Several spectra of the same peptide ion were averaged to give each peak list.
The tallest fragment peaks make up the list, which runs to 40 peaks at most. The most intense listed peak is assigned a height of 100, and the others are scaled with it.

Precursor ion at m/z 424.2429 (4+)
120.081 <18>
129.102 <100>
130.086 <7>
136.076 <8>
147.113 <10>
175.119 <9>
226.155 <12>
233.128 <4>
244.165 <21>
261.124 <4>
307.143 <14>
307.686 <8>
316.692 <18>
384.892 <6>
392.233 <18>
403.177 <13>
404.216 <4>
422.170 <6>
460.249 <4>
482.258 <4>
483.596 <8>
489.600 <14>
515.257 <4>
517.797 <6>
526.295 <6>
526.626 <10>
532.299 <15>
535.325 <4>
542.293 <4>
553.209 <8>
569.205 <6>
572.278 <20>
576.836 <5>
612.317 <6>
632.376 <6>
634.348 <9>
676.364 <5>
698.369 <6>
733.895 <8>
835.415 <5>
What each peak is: [(147.113, "y1"), (244.165, "y2"), (535.325, "y4"), (632.376, "y5"), (316.692, "y5++"), (576.836, "y9++"), (384.892, "y9+++"), (634.348, "y10++"), (733.895, "y12++"), (489.600, "y12+++"), (532.299, "y13+++"), (542.293, "b5"), (129.102, "y1-H2O"), (130.086, "y1-NH3"), (226.155, "y2-H2O"), (136.076, "immonium Y")]
Putative IDs: {"VKAQDVQRHPYKPK": "very high, 99%"}
Elemental formula: C76H124N24O20 | Calculated mass: 1692.9424 Da | Protein's organism: Escherichia coli | Residues whose order the peaks leave open: A3-Q4, V6-H9, Y11-K12

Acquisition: The sample originates from Escherichia coli. Fragmentation | HCD.